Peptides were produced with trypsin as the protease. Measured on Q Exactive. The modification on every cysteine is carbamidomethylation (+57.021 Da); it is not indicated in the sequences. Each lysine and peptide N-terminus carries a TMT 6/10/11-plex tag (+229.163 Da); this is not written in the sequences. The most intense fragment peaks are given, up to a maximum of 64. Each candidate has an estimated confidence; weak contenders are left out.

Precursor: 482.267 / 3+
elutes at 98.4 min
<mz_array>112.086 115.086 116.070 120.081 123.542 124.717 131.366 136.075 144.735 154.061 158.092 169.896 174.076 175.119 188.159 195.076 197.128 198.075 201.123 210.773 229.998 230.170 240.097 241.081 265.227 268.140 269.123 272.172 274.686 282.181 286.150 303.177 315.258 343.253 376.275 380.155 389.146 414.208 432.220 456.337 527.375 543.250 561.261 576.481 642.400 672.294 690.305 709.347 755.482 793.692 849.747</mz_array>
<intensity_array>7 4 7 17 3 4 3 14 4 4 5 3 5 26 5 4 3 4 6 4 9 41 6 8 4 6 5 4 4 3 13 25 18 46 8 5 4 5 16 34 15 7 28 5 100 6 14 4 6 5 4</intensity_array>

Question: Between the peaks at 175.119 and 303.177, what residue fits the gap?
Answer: Here the gap is 128.058, a match for glutamine (Q) with its residue mass of 128.059.

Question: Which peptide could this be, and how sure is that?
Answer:
1) IIADLEEEQR | 99%

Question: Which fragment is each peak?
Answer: 112.086 immonium R-NH3, 158.092 y_1-NH3, 175.119 y_1, 230.170 intact tag, 286.150 y_2-NH3, 303.177 y_2, 315.258 a_1, 343.253 b_1, 414.208 y_3-H2O, 432.220 y_3, 456.337 b_2, 527.375 b_3, 543.250 y_4-H2O, 561.261 y_4, 642.400 b_4, 672.294 y_5-H2O, 690.305 y_5, 755.482 b_5

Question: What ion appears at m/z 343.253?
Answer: What appears at m/z 343.253 is b_1, namely the first residue (I), charge 1+.

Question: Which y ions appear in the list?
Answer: y1, y2, y3, y4 and y5.